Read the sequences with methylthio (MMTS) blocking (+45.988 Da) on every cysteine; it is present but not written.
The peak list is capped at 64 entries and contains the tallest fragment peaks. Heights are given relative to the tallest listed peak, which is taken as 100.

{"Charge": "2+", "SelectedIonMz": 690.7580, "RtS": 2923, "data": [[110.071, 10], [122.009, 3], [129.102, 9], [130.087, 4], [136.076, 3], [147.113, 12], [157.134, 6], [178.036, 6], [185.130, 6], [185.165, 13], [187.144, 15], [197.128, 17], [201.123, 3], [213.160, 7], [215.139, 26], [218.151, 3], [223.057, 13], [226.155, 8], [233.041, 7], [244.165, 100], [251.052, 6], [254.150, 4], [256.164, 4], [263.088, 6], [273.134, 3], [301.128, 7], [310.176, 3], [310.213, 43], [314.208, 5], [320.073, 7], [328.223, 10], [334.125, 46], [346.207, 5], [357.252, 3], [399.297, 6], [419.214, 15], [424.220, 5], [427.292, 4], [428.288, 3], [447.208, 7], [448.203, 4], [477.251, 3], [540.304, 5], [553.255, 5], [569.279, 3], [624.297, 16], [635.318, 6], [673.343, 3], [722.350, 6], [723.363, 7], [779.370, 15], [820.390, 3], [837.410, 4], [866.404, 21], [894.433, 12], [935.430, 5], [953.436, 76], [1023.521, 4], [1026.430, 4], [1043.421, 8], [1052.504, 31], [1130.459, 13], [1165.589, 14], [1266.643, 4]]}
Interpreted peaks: [(147.113, "y1 +K"), (310.176, "y2 +Y"), (424.220, "y3 +N"), (553.255, "y4 +E"), (624.297, "y5 +A"), (723.363, "y6 +V"), (837.410, "y7 +N"), (419.214, "y7^2"), (894.433, "y8 +G"), (1043.421, "y9 +C"), (1130.459, "y10 +S"), (251.052, "b2 +CT"), (129.102, "y1-H2O"), (130.087, "y1-NH3"), (820.390, "y7-NH3"), (233.041, "b2-H2O"), (320.073, "b3-H2O"), (122.009, "a1"), (223.057, "a2"), (136.076, "imm. Y")]
Candidate sequences:
1) CTSCGNVAENYK 99%
PTMs: only the fixed ones
Precursor error: +2.6 ppm
Intensity explained: 21%
Backbone bonds with an ion: 10 of 11
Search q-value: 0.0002
Precursor neutral mass: 1379.501 Da

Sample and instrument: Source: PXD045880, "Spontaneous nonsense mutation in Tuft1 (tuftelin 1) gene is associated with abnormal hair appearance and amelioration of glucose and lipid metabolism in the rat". Biological source: Rattus norvegicus. The study asks how a spontaneous nonsense mutation in the Tuft1 gene, found in the BXH6 recombinant inbred rat strain, affects glucose and lipid metabolism. Liver proteomes of four wild-type and four Tuft1 mutant BXH6 rats were compared by label-free DDA proteomics. Experimental condition: strain: BXH6 recombinant inbred; material: liver; genotype: Tuft1 nonsense mutant. The protease here was trypsin. How were the spectra acquired? On Orbitrap Exploris 480, using HCD.